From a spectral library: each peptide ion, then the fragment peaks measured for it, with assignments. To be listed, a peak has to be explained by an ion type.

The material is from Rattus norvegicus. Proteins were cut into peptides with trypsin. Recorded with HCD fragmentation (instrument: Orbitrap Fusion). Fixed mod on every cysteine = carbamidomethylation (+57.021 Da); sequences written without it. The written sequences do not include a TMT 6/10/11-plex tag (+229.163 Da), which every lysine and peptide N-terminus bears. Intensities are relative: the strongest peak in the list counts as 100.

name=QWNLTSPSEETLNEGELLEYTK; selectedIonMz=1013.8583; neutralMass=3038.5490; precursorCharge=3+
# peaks
* 157.0970 <10%> = int SP-CO
* 167.0813 <11%> = int SP-H2O
* 185.0920 <14%> = int SP
* 187.1439 <11%> = int LT-CO
* 197.1283 <6%> = int LT-H2O
* 199.0712 <7%> = int SE-H2O
* 215.1389 <11%> = int LT
* 216.0978 <6%> = int NE-CO
* 217.0818 <8%> = int SE
* 226.0820 <15%> = int NE-H2O
* 228.1340 <7%> = int NL
* 230.1700 <87%> = whole tag
* 241.0816 <10%> = int EE-H2O
* 243.1337 <12%> = int EL
* 244.0926 <21%> = int NE
* 259.0923 <6%> = int EE
* 296.1240 <22%> = int PSE-H2O
* 298.1033 <8%> = int EGE-H2O
* 300.1553 <8%> = int GEL
* 301.1142 <8%> = int NEG
* 314.1346 <18%> = int PSE
* 316.1137 <6%> = int EGE
* 330.2338 <15%> = a1
* 358.2291 <57%> = b1
* 376.2762 <77%> = y1
* 443.1772 <24%> = int PSEE
* 477.3236 <76%> = y2
* 516.3133 <8%> = a2
* 544.2250 <8%> = int PSEET
* 544.3083 <30%> = b2
* 630.3570 <11%> = a3
* 640.3873 <75%> = y3
* 658.3514 <95%> = b3
* 743.4404 <23%> = a4
* 751.4189 <14%> = y4-H2O
* 769.4296 <62%> = y4
* 771.4352 <77%> = b4
* 844.4885 <12%> = a5
* 854.4722 <20%> = b5-H2O
* 872.4831 <80%> = b5
* 882.5136 <46%> = y5
* 931.5200 <19%> = a6
* 941.5040 <41%> = b6-H2O
* 959.5150 <100%> = b6
* 995.5969 <20%> = y6
* 1143.5985 <13%> = b8
* 1181.6602 <15%> = y8
* 1272.6409 <12%> = b9
* 1401.6848 <10%> = b10
//
Match probability: 99%

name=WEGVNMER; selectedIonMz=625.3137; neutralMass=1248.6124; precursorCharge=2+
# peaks
* 158.0924 <16%> = y1-NH3
* 159.0917 <8%> = imm. W
* 175.1190 <92%> = y1
* 214.1187 <5%> = int VN
* 218.0958 <5%> = int NM-CO
* 230.1703 <100%> = whole tag
* 246.0907 <6%> = int NM
* 261.0905 <7%> = int ME
* 271.1402 <9%> = int GVN
* 287.1352 <14%> = y2-NH3
* 304.1618 <9%> = y2
* 375.1340 <6%> = int NME
* 388.2554 <20%> = a1
* 400.1833 <4%> = int EGVN
* 416.2502 <28%> = b1
* 418.1758 <10%> = y3-NH3
* 435.2024 <10%> = y3
* 517.2980 <10%> = a2
* 532.2188 <22%> = y4-NH3
* 545.2929 <34%> = b2
* 549.2454 <9%> = y4
* 602.3142 <73%> = b3
* 616.3088 <5%> = p-H2O 2+
* 648.3128 <6%> = y5
* 673.3877 <33%> = a4
* 688.3087 <6%> = y6-NH3
* 701.3828 <55%> = b4
* 705.3352 <65%> = y6
* 787.4305 <15%> = a5
* 815.4255 <98%> = b5
* 816.3658 <6%> = y7-H2O
* 834.3776 <38%> = y7
* 918.4706 <8%> = a6
* 946.4655 <18%> = b6
* 1047.5117 <7%> = a7
* 1075.5016 <9%> = b7
//
Match probability: 99%

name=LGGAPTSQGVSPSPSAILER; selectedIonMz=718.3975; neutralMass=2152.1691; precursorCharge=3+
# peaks
* 157.0972 <14%> = int GV
* 158.0925 <4%> = y1-NH3
* 167.0816 <4%> = int SP-H2O
* 175.1190 <20%> = y1
* 185.0921 <11%> = int SP
* 186.0874 <4%> = int QG
* 216.0980 <5%> = int SQ
* 230.1703 <32%> = whole tag
* 238.1187 <8%> = int PSA-H2O
* 244.1293 <5%> = int GVS
* 254.1136 <4%> = int SPS-H2O
* 256.1293 <8%> = int PSA
* 272.1243 <3%> = int SPS
* 273.1194 <5%> = int SQG
* 315.2596 <5%> = a1
* 343.1615 <3%> = int SPSA
* 343.2549 <9%> = b1
* 369.2139 <8%> = int PSAI
* 393.2302 <5%> = y7 2+
* 400.2196 <3%> = y3-NH3
* 400.2764 <6%> = b2
* 417.2461 <6%> = y3
* 429.3028 <3%> = a3
* 440.2141 <5%> = int PSPSA
* 457.2979 <26%> = b3
* 500.3402 <32%> = a4
* 528.3350 <100%> = b4
* 530.3309 <5%> = y4
* 553.2984 <3%> = int PSPSAI
* 601.3668 <7%> = y5
* 625.3886 <4%> = b5
* 688.3990 <12%> = y6
* 698.4406 <7%> = a6
* 708.4252 <9%> = b6-H2O
* 726.4352 <19%> = b6
* 785.4532 <23%> = y7
* 795.4564 <6%> = b7-H2O
* 813.4671 <9%> = b7
* 872.4835 <11%> = y8
* 913.5316 <4%> = a8
* 941.5251 <8%> = b8
* 951.5266 <3%> = y9-H2O
* 969.5363 <42%> = y9
* 998.5472 <16%> = b9
* 1056.5680 <28%> = y10
* 1212.6571 <6%> = y12
//
Match probability: 99%

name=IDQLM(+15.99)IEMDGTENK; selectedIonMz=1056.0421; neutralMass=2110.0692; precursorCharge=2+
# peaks
* 230.1700 <100%> = whole tag
* 244.0925 <7%> = int DQ
* 315.2592 <17%> = a1
* 343.2543 <14%> = b1
* 357.1769 <3%> = int DQL
* 376.2761 <13%> = y1
* 430.2866 <3%> = a2
* 458.2811 <62%> = b2
* 473.2917 <2%> = y2-NH3
* 490.3184 <14%> = y2
* 558.3449 <13%> = a3
* 586.3398 <33%> = b3
* 601.3501 <2%> = y3-H2O
* 619.3607 <6%> = y3
* 671.4287 <12%> = a4
* 699.4233 <15%> = b4
* 720.4081 <3%> = y4
* 759.4169 <2%> = y5-H2O
* 777.4295 <18%> = y5
* 782.4606 <12%> = b5-CH4SO
* 846.4573 <2%> = b5
* 892.4568 <4%> = y6
* 895.5452 <3%> = b6-CH4SO
* 1023.4956 <4%> = y7
* 1024.5835 <2%> = b7-CH4SO
* 1025.5892 <3%> = b7-CH4SO M+1
* 1152.5394 <3%> = y8
* 1265.6189 <1%> = y9
//
Match probability: 99%

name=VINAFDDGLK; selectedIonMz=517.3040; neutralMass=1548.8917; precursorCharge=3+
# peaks
* 120.0806 <89%> = imm. F
* 173.0555 <3%> = int DG
* 230.1700 <49%> = whole tag
* 263.1024 <2%> = int FD
* 288.0825 <4%> = int DDG
* 301.2437 <16%> = a1
* 329.2385 <40%> = b1
* 359.2493 <2%> = y1-NH3
* 376.2760 <100%> = y1
* 414.3280 <4%> = a2
* 442.3227 <34%> = b2
* 489.3599 <22%> = y2
* 528.3708 <10%> = a3
* 546.3813 <47%> = y3
* 556.3656 <87%> = b3
* 599.4077 <25%> = a4
* 627.4026 <45%> = b4
* 643.3979 <3%> = y4-H2O
* 644.3826 <2%> = y4-NH3
* 661.4079 <24%> = y4
* 746.4761 <3%> = a5
* 758.4241 <6%> = y5-H2O
* 774.4705 <3%> = b5
* 775.4559 <6%> = p 2+
* 776.4352 <19%> = y5
* 889.4977 <2%> = b6
//
Match probability: 99%

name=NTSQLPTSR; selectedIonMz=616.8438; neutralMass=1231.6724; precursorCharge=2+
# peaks
* 158.0924 <12%> = y1-NH3
* 171.1129 <6%> = int PT-CO
* 175.1190 <46%> = y1
* 199.1078 <6%> = int PT
* 230.1703 <42%> = whole tag
* 245.1245 <12%> = y2-NH3
* 262.1511 <7%> = y2
* 316.2186 <8%> = a1
* 344.2137 <22%> = b1
* 346.1725 <7%> = y3-NH3
* 417.2667 <9%> = a2
* 443.2253 <38%> = y4-NH3
* 445.2613 <14%> = b2
* 460.2518 <29%> = y4
* 504.2990 <4%> = a3
* 514.2831 <10%> = b3-H2O
* 532.2936 <22%> = b3
* 556.3093 <5%> = y5-NH3
* 573.3358 <10%> = y5
* 607.8392 <26%> = p-H2O 2+
* 632.3573 <22%> = a4
* 642.3414 <13%> = b4-H2O
* 643.3257 <4%> = b4-NH3
* 660.3524 <100%> = b4
* 701.3949 <6%> = y6
* 745.4413 <19%> = a5
* 756.4094 <5%> = b5-NH3
* 773.4360 <57%> = b5
* 788.4264 <17%> = y7
* 889.4739 <20%> = y8
* 971.5369 <5%> = b7
//
Match probability: 99%